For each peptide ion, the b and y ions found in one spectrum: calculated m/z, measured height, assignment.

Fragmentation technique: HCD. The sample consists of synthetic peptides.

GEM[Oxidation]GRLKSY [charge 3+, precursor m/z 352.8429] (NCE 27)
182.081 (55) y1+;
187.071 (30) b2+;
269.113 (45) y2+;
362.211 (72) y6++;
435.729 (100) y7++;
438.224 (5) b8++;
500.250 (11) y8++;
510.292 (5) y4+;
723.415 (10) y6+

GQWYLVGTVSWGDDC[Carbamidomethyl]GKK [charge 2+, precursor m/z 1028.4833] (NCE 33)
147.113 (9) y1+;
186.087 (25) b2+;
372.167 (56) b3+;
492.260 (21) y4+;
535.230 (11) b4+;
607.287 (12) y5+;
648.314 (11) b5+;
779.335 (35) y7+;
965.415 (26) y8+;
1052.447 (50) y9+;
1151.515 (10) y10+;
1252.563 (8) y11+;
1309.584 (100) y12+;
1408.653 (47) y13+;
1521.737 (18) y14+

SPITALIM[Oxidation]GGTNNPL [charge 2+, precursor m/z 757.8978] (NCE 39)
132.102 (5) y1+;
185.092 (16) b2+;
229.155 (100) y2+;
298.176 (9) b3+;
343.198 (5) y3+;
399.224 (7) b4+;
470.261 (16) b5+;
583.345 (14) b6+;
696.429 (5) b7+